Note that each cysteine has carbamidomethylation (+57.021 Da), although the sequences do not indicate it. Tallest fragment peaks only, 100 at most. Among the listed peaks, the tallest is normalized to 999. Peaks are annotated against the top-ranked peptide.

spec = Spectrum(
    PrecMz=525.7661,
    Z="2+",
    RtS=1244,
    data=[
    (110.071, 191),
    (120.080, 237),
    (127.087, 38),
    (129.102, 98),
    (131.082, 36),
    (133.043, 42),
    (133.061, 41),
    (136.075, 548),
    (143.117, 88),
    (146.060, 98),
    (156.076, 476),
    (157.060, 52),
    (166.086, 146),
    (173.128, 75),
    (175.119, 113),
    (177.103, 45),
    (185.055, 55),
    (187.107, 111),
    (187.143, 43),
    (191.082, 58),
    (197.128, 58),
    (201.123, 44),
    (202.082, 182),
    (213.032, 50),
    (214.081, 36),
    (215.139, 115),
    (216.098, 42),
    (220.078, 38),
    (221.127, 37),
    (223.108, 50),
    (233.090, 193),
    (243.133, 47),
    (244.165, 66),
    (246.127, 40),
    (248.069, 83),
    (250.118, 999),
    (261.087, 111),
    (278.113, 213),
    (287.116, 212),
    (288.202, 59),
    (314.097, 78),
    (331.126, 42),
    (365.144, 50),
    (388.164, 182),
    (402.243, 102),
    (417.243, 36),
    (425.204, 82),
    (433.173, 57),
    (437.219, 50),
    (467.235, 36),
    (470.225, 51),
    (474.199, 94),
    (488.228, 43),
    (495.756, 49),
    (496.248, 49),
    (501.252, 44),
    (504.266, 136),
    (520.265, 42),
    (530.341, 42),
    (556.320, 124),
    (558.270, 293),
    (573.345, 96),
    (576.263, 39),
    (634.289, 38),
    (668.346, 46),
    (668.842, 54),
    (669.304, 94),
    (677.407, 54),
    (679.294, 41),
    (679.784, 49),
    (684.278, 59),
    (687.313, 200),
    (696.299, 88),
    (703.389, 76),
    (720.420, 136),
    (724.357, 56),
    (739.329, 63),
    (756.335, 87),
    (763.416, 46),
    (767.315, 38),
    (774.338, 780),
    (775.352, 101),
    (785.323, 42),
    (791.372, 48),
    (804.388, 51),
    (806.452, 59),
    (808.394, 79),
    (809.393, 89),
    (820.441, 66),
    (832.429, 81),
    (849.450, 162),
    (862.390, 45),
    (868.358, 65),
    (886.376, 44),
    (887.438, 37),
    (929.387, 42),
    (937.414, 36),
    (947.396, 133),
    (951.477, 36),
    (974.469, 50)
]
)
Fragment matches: 175.119 y1 +R | 288.202 y2 +L | 402.243 y3 +N | 573.345 y4 +K(+43.01) | 720.420 y5 +F | 849.450 y6 +E | 202.082 b2 +SN | 331.126 b3 +E | 556.320 y4-NH3 | 703.389 y5-NH3 | 832.429 y6-NH3 | 185.055 b2-NH3 | 314.097 b3-NH3 | 120.080 Imm-F
Likeliest peptide: SNEFK(+43.01)NLR - 0.40

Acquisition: The specimen is from Homo sapiens. Proteomic analysis of colon biopsy tissue from ulcerative colitis patients, comparing responders and non-responders to infliximab, and severe versus mild disease without infliximab history. The aim is to identify candidate drug targets and predictors of non-response to infliximab. Sample details: material: colon biopsy tissue; clinical group: severe ulcerative colitis; treatment: none (no infliximab history). Enzymatic digestion was performed using trypsin. Acquisition details: instrument Orbitrap Exploris 480, fragmentation HCD.